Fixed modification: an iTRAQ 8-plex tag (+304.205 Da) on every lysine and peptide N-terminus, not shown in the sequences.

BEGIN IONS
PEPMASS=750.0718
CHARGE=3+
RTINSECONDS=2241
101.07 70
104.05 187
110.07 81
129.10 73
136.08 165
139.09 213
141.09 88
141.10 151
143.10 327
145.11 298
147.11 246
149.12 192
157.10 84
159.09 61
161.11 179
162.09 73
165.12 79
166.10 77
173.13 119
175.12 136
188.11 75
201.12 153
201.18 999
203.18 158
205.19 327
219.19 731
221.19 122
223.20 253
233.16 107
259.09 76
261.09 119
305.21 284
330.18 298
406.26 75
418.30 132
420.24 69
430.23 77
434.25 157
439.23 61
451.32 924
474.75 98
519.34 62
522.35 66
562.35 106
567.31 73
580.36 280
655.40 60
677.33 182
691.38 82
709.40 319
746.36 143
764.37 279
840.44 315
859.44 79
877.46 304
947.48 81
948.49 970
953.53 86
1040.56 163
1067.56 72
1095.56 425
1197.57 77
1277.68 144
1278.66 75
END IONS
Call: EGADSLAFISLMEEK - near certain, 99%
Precursor mass error: +0.8 ppm; Explained intensity: 48%; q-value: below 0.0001; Protein: Metaxin (A0A3Q1FVF1); Protein positions: 89-103; Protein's organism: Acanthochromis polyacanthus; Stretches of unproven order: G2-D4
Assigned peaks:
m/z 104.05: immonium M
m/z 173.13: SL-28 internal
m/z 201.12: SL internal
m/z 259.09: EE internal
m/z 261.09: ME internal
m/z 305.21: whole tag
m/z 406.26: a_1
m/z 434.25: b_1
m/z 451.32: y_1
m/z 562.35: y_2-18
m/z 580.36: y_2
m/z 677.33: b_4
m/z 691.38: y_3-18
m/z 709.40: y_3
m/z 746.36: b_5-18
m/z 764.37: b_5
m/z 840.44: y_4
m/z 859.44: b_6-18
m/z 877.46: b_6
m/z 948.49: b_7
m/z 953.53: y_5
m/z 1040.56: y_6
m/z 1067.56: a_8
m/z 1095.56: b_8
m/z 1277.68: b_10-18

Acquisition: In terms of species, the sample is from Acanthochromis polyacanthus. Conditions of this sample: material: whole brain; time: juvenile, 5 weeks old; extract: protein, tryptic peptides, SCX fractionated; mixed channels: control and elevated CO2 (short-term, long-term, inter-generational) for sensitive and tolerant parental phenotypes. Digestion: trypsin. Spectra were acquired on Q Exactive HF.